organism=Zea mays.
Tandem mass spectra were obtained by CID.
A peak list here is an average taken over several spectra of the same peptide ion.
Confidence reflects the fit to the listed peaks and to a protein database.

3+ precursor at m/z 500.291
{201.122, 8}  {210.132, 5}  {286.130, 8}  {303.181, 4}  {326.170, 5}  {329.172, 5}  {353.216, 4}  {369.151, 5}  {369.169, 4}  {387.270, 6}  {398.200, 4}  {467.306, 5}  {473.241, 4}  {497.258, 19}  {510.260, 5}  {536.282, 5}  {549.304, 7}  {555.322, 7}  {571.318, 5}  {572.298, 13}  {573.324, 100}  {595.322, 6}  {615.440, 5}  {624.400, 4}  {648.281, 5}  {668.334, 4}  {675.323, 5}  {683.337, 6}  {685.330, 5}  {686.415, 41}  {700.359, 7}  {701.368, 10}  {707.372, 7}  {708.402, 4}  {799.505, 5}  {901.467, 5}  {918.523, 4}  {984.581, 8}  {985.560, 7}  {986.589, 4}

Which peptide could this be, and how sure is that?
SLQSVGQIIGEVLR (confidence 0.99)

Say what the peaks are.
201.122 = b2, 329.172 = b3, 387.270 = y3, 398.200 = b4-H2O, 497.258 = b5-H2O, 555.322 = y5-H2O, 572.298 = b6, 573.324 = y5, 683.337 = b7-NH3, 686.415 = y6, 700.359 = b7, 799.505 = y7, 984.581 = y9

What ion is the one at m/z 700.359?
Peak at m/z 700.359, assigned b7: the first 7 residues (SLQSVGQ), charge 1+.

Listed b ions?
b2, b3, b6 and b7.

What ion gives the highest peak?
What appears at m/z 573.324 is y5, namely the last 5 residues (GEVLR), charge 1+.